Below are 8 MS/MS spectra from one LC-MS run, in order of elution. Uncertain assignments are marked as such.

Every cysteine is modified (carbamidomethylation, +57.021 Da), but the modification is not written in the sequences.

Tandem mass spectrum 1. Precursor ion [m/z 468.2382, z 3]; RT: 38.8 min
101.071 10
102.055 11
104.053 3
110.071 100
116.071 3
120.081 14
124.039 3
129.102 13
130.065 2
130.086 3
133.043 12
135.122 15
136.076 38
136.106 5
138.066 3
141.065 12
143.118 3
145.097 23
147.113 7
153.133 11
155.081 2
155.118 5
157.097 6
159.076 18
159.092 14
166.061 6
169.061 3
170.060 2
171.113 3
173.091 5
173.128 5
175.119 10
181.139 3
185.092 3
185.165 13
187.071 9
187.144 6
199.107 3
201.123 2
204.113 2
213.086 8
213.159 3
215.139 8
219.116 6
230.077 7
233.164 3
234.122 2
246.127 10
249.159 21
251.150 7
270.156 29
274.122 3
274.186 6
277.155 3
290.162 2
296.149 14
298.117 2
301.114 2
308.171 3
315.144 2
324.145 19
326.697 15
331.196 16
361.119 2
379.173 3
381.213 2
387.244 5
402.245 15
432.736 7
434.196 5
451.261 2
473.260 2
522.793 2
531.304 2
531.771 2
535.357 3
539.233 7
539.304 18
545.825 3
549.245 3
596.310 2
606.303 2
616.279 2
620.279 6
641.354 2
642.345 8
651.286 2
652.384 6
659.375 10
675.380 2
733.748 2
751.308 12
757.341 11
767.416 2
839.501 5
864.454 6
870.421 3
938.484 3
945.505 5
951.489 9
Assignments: 110.071 H immonium, 270.156 y4++, 324.145 b2, 539.304 y4, 402.245 y3, 326.697 y5++, 296.149 a2, 159.092 W immonium, 751.308 b6, 101.071 Q immonium, 175.119 y1, 951.489 y8, 432.736 y7++, 539.233 b4, 864.454 y7, 274.186 y2, 652.384 y5, 434.196 b3-H2O, 531.771 y9-NH3++, 767.416 y6
Top candidate: HWQSPDIHQVR - confident
Formula: C62H91N21O17 | Bonds covered: 9 of 10 | Observed mass: 1401.693 Da

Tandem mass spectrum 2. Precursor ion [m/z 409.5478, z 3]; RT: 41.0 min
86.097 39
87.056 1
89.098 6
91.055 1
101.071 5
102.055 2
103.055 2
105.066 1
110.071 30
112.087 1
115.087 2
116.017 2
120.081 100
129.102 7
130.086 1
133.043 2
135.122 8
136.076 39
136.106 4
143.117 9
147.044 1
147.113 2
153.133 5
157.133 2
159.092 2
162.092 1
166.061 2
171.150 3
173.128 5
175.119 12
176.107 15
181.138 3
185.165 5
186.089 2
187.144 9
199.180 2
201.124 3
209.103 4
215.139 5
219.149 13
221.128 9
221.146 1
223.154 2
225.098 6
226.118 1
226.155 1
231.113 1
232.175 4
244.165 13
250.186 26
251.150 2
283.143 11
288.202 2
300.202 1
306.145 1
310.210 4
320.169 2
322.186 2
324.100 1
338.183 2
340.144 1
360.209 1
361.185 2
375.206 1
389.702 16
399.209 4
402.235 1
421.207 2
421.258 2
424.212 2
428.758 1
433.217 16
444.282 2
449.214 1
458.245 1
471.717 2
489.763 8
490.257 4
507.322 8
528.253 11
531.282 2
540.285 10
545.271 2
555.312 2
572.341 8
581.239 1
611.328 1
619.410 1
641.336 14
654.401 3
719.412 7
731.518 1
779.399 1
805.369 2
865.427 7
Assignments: 120.081 F immonium, 86.097 L/I immonium, 110.071 H immonium, 389.702 y6++, 433.217 y7++, 641.336 y5, 175.119 y1, 528.253 y4, 540.285 y9++, 221.128 a2, 187.144 int TL-CO, 489.763 y8++, 865.427 y7, 225.098 int SH, 215.139 int TL, 173.128 int LS-CO, 399.209 y3, 201.124 int LS, 251.150 int HL, 531.282 y9-H2O++, 102.055 E immonium, 320.169 int LSH-H2O, 424.212 y7-H2O++, 338.183 int LSH, 223.154 int HL-CO, 112.087 R-NH3 immonium, 231.113 b2-H2O
Top candidate: FTLSHLESHR - confident
Formula: C54H83N17O16 | Bonds covered: 8 of 9 | Observed mass: 1225.622 Da

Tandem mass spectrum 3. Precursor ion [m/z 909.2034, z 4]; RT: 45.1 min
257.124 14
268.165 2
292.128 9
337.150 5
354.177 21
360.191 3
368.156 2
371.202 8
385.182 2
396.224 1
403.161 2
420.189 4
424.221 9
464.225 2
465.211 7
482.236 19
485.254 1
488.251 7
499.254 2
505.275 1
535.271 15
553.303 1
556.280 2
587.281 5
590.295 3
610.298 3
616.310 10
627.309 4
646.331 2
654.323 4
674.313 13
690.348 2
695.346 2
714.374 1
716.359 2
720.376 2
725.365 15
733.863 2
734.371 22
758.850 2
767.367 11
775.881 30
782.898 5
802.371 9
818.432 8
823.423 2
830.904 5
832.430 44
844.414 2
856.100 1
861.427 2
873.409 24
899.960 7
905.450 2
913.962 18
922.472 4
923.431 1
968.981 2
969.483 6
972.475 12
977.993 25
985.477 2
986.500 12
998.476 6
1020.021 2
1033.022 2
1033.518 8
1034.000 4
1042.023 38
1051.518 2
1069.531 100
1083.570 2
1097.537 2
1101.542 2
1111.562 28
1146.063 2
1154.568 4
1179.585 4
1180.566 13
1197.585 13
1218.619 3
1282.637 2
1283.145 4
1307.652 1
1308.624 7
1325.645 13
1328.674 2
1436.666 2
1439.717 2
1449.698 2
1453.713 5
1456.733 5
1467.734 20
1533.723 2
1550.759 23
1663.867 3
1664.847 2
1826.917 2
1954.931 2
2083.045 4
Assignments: 1069.531 y10, 832.430 b15++, 1042.023 b18++, 775.881 y14++, 1111.562 b9, 977.993 b17++, 873.409 y8, 1550.759 y14, 734.371 b13++, 354.177 int QQP, 1467.734 b13, 482.236 int QQQP, 913.962 b16++, 725.365 b13-H2O++, 535.271 y10++, 257.124 int QQ, 1197.585 y11, 674.313 y6, 1180.566 y11-NH3, 1325.645 y12, 972.475 y9, 767.367 y14-NH3++, 616.310 int PVYQQ, 802.371 y7, 292.128 int YQ, 424.221 y4, 1033.518 b18-NH3++, 1308.624 y12-NH3, 488.251 int PVYQ, 998.476 b8, 969.483 b17-NH3++, 587.281 y5, 830.904 y15-H2O++, 782.898 b14++, 1453.713 y13, 1283.145 b22++ 13C, 1179.585 y11-H2O, 420.189 int YQQ, 627.309 b5, 1154.568 b20++, 654.323 y12-H2O++, 2083.045 b18, 360.191 int PVY, 590.295 y11-H2O++, 1218.619 b21++, 1663.867 b15, 861.427 b7, 1051.518 y10-H2O, 499.254 b4, 985.477 y17++, 905.450 b16-NH3++, 1282.637 b22++, 823.423 b15-H2O++, 1033.022 b18-H2O++, 385.182 int QQQ, 1083.570 a9, 690.348 b12-NH3++, 1533.723 y14-NH3, 1146.063 b20-NH3++, 268.165 int APV, 556.280 b9++, 1436.666 y13-NH3, 646.331 b11-H2O++, 968.981 b17-H2O++, 1826.917 b16, 1307.652 y12-H2O, 396.224 int QPVA
Top candidate: LEQQQPHHIPTSAPVYQQPQQQPVAQSYGGYK as its M+1 isotope - probable
Formula: C162H242N46O50 | Bonds covered: 21 of 31 | Observed mass: 3632.784 Da (M+1 peak)

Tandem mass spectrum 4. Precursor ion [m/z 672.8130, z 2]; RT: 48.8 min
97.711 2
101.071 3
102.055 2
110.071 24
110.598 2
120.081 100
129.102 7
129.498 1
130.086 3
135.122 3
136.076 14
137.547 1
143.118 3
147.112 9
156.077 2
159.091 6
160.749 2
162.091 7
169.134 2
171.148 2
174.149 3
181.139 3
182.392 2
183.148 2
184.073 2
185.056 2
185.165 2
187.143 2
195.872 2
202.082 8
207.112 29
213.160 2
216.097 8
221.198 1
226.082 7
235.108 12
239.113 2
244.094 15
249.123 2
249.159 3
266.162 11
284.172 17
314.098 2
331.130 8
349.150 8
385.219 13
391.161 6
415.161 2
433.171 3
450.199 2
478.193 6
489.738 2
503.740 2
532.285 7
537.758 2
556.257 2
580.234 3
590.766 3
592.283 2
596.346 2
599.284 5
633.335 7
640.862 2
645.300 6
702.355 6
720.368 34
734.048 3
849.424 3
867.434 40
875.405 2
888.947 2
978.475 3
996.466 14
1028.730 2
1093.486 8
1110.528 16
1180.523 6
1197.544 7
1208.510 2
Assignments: 120.081 F immonium, 867.434 y7, 720.368 y6, 207.112 a2, 110.071 H immonium, 284.172 y2, 1110.528 y9, 244.094 int NE, 996.466 y8, 385.219 y3, 235.108 b2, 266.162 y2-H2O, 147.112 y1, 349.150 b3, 216.097 int NE-CO, 202.082 int SN, 1093.486 y9-NH3, 532.285 y4, 129.102 y1-H2O, 226.082 int NE-H2O, 633.335 y5, 1197.544 y10, 478.193 b4, 391.161 int NEF, 702.355 y6-H2O, 599.284 y10++, 978.475 y8-H2O, 130.086 y1-NH3, 849.424 y7-H2O, 239.113 int TH, 489.738 y8-H2O++, 450.199 a4, 102.055 E immonium, 184.073 int SN-H2O, 249.123 int TF
Top candidate: FSNEFSTFTHK - confident
Formula: C62H85N15O19 | Bonds covered: 10 of 10 | Observed mass: 1343.611 Da

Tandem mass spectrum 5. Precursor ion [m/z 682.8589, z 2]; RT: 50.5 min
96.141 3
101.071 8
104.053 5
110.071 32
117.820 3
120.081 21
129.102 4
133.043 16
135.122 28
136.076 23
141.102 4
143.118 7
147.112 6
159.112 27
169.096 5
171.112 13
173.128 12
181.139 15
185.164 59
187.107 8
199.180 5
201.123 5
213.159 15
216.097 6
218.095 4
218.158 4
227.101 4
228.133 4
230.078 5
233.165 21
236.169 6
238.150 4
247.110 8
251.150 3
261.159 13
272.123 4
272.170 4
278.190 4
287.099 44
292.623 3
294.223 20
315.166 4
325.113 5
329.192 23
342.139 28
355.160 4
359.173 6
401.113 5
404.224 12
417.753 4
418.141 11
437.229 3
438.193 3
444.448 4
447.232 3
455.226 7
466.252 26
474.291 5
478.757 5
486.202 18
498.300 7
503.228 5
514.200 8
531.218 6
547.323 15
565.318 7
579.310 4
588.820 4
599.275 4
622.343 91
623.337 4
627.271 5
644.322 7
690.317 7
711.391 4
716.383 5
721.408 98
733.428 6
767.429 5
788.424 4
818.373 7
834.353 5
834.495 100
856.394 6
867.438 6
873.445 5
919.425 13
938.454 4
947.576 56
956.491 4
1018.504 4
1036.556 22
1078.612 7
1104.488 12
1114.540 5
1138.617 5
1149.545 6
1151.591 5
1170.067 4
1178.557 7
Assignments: 834.495 y8, 721.408 y7, 622.343 y6, 185.164 int LV-CO, 947.576 y9, 287.099 b3, 110.071 H immonium, 466.252 y4, 329.192 y3, 213.159 int LV, 418.141 b4, 514.200 b5-NH3, 1078.612 y10, 565.318 y5, 359.173 int NML, 531.218 b5, 474.291 y9++, 230.078 int N(+0.98)N, 503.228 a5, 401.113 b4-NH3, 627.271 b6-NH3, 104.053 M immonium, 1018.504 b10-H2O, 272.170 y2, 417.753 y8++
Top candidate: GN(+0.98)NMLLVGVHGPR - likely or GNN(+0.98)MLLVGVHGPR - unlikely
Observed mass: 1363.703 Da

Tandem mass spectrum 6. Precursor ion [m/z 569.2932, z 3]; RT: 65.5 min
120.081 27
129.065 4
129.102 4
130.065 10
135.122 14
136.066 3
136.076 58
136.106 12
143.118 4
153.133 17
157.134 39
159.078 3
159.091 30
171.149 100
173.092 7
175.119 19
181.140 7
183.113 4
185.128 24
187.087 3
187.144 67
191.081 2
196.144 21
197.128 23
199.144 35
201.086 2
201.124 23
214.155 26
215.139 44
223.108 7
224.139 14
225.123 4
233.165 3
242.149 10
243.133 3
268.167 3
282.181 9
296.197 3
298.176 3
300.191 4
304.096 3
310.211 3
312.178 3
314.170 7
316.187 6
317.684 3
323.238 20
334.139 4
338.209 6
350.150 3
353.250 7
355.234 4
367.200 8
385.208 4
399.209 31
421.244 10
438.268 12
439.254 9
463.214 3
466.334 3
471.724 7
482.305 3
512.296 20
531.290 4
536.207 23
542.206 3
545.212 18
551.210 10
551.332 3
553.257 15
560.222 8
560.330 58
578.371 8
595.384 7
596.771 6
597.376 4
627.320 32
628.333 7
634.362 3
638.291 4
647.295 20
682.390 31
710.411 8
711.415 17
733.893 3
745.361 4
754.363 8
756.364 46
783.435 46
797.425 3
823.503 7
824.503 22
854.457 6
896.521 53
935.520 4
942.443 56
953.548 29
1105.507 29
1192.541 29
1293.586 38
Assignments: 171.149 a2, 136.076 Y immonium, 942.443 y7, 756.364 y6, 1293.586 y10, 199.144 b2, 627.320 y5, 399.209 y3, 159.091 W immonium, 1105.507 y8, 1192.541 y9, 512.296 y4, 647.295 y10++, 175.119 y1, 553.257 y8++, 282.181 b3-H2O, 754.363 y12++, 471.724 y7++, 596.771 y9++, 316.187 int TLT, 638.291 y10-H2O++, 300.191 b3, 745.361 y12-H2O++, 298.176 int TLT-H2O, 312.178 y2, 463.214 y7-NH3++
Top candidate: VVTLTSYWEDISHR - confident
Formula: C77H116N20O24 | Bonds covered: 12 of 13 | Observed mass: 1704.858 Da

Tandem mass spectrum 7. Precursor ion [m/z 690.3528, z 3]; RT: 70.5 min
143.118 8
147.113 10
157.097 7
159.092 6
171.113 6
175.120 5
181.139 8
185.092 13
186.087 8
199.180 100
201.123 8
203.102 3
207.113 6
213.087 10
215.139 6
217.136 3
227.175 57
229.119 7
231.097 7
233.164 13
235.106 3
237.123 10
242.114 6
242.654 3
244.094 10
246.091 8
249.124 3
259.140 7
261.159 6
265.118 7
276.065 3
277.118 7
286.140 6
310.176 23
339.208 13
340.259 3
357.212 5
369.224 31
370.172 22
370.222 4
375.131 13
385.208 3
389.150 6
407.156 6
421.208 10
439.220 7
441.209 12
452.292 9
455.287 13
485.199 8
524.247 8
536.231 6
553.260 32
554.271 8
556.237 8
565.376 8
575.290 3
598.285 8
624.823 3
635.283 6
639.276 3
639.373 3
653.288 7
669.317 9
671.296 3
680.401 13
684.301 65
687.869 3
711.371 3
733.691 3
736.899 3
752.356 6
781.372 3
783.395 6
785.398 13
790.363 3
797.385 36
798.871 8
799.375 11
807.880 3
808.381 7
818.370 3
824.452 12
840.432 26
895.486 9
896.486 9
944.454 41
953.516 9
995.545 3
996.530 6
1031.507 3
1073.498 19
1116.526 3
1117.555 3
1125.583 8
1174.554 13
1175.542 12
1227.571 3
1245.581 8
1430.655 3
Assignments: 199.180 a2, 684.301 y5, 227.175 b2, 944.454 y7, 797.385 y6, 553.260 y4, 310.176 y2, 370.172 int PSGQ, 1073.498 y8, 185.092 int PS, 455.287 b4, 1174.554 y9, 233.164 int FI-CO, 375.131 int MNE, 824.452 b8, 441.209 int PSGQA, 799.375 y14-NH3++, 421.208 y3-H2O, 244.094 int NE, 147.113 y1, 213.087 int DP, 896.486 b9 13C, 895.486 b9, 1245.581 y10, 1125.583 b11, 246.091 int MN, 186.087 int GQ, 798.871 y14-H2O++, 201.123 int ID-CO, 439.220 y3, 157.097 int PS-CO, 229.119 int ID, 277.118 int EF, 231.097 int TE, 261.159 int FI, 242.114 int PSG, 996.530 b10, 407.156 int NEY, 536.231 y4-NH3, 203.102 int TE-CO, 249.124 int EF-CO, 1430.655 y12, 1227.571 y10-H2O, 639.373 b6, 807.880 y14++, 340.259 b3
Top candidate: LIIDPSGQATEFIMNEYK - confident
Formula: C93H145N21O30S | Bonds covered: 14 of 17 | Observed mass: 2068.037 Da

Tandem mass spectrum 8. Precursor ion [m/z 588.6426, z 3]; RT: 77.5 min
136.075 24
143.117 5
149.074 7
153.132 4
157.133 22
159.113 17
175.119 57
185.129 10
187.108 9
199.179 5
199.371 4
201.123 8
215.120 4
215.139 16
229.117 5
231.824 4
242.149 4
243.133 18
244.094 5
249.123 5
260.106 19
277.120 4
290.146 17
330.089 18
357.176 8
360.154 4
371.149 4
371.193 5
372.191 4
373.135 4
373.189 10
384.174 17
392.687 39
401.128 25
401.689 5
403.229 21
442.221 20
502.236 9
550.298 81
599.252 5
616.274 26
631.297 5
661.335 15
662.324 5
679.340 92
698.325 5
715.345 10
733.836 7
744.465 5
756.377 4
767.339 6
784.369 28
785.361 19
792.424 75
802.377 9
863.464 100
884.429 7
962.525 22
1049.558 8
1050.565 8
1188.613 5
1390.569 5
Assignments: 863.464 y7, 679.340 y5, 550.298 y4, 792.424 y6, 175.119 y1, 784.369 b7-H2O, 616.274 b5, 157.133 int AL-CO, 962.525 y8, 403.229 y3, 260.106 b2, 243.133 int LE, 159.113 int VS-CO, 290.146 y2, 215.139 int LE-CO, 661.335 y5-H2O, 185.129 int AL, 715.345 b6, 373.189 b3, 187.108 int VS, 502.236 b4, 802.377 b7, 1050.565 y9 13C, 1049.558 y9, 201.123 int LD-CO, 357.176 int LEN, 229.117 int LD, 371.193 int QLE, 249.123 int EF-CO, 599.252 b5-NH3, 244.094 int EN, 242.149 int QL, 277.120 int EF
Top candidate: MQLENVSVALEFLDR - confident
Formula: C77H126N20O25S | Bonds covered: 13 of 14 | Observed mass: 1762.906 Da

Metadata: Organism(s): Homo sapiens. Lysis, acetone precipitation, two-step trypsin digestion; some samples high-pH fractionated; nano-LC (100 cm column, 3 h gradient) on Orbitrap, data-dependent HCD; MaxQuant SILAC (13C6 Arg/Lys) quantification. The sample: strain: HCA2-hTert; material: primary fibroblasts; genotype: ATG7 knockout; treatment: heavy SILAC labeling (13C6 Arg, 13C6 Lys); time: 4 days of labeling; medium: SILAC MEM with 15% dialyzed FBS; setting: confluent quiescent culture. The technique used to fragment the peptides was HCD.